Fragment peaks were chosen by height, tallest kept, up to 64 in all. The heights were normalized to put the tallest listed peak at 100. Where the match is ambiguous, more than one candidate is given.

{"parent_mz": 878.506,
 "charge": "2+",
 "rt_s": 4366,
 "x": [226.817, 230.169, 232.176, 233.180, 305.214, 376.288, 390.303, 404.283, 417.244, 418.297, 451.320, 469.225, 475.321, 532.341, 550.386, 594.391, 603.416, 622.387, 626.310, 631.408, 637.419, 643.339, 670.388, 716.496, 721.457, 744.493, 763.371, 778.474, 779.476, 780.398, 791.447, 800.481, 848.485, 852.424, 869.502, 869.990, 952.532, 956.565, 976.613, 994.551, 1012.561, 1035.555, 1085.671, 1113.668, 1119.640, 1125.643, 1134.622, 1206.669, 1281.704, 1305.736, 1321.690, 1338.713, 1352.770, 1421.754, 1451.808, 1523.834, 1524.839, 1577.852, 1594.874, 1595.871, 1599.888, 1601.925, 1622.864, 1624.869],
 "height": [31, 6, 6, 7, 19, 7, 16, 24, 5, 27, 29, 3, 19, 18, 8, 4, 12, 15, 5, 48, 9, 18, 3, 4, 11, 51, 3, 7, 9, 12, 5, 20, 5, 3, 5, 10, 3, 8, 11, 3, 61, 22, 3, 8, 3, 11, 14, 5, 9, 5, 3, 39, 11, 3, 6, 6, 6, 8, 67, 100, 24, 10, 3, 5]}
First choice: [TMTpro]-IGFVGVVHPELER (prob. 0.99)
Formula: C75[13C]7H131N19[15N]2O21 | Stretches of unproven order: P9-E10, L11-E12
Fragment ions: 417.244 y3 | 643.339 y5 | 780.398 y6 | 1035.555 y9 | 1134.622 y10 | 1338.713 y12 | 418.297 b1 | 475.321 b2 | 622.387 b3 | 721.457 b4 | 778.474 b5 | 976.613 b7 | 1113.668 b8 | 670.388 b10 2+ | 791.447 b12 2+ | 626.310 y5-NH3 | 763.371 y6-NH3 | 1321.690 y12-NH3 | 390.303 a1 | 594.391 a3 | 1085.671 a8 | 869.502 precursor-H2O 2+ | 869.990 precursor-NH3 2+ | 469.225 internal PELE | 305.214 whole tag
Probably mixed in: [TMTpro]-VAGVIPDYSVK[TMTpro] (2+, m/z 878.53): 451.320 y1 | 532.341 b3 | 550.386 y2 | 631.408 b4 | 637.419 y3 | 744.493 b5 | 800.481 y4 | 956.565 b7 | 1012.561 y6 | 1119.640 b8 | 1125.643 y7 | 1206.669 b9 | 1305.736 b10 | 1352.770 y10

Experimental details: The proteins were cleaved with trypsin. Run on Orbitrap Fusion Lumos.